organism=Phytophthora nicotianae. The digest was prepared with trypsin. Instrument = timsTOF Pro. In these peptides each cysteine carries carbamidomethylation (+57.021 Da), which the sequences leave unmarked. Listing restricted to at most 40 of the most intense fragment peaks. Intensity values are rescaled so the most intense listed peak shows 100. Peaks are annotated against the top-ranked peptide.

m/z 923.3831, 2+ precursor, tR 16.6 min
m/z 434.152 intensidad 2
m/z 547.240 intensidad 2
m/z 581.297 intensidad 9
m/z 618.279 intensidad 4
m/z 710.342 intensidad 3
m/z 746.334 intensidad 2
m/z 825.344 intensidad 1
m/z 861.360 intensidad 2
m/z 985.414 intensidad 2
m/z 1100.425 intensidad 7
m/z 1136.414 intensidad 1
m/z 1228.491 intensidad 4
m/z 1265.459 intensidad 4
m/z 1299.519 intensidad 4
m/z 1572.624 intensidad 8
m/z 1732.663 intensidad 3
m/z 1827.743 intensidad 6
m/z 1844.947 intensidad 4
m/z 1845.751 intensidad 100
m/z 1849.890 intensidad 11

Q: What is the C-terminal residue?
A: Lysine (K).

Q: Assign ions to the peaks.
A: b3 (434.152) | b4 (547.240) | y5 (581.297) | b5 (618.279) | y6 (710.342) | b6 (746.334) | b7 (861.360) | y9 (1100.425) | b9 (1136.414) | y10 (1228.491) | b10 (1265.459) | y11 (1299.519) | y13 (1572.624) | y14 (1732.663) | parent (1845.751)

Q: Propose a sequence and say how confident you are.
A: LCCLAQDCDEPSYSK
Match probability: 99%
Close rivals: -

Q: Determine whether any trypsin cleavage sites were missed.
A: No missed sites.

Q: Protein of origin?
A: 40S ribosomal protein S12 (AM587_10014103, W2GCA4), residues 90 to 104.

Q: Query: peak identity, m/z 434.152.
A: m/z 434.152 is b3: the first 3 residues (LCC), charge 1+.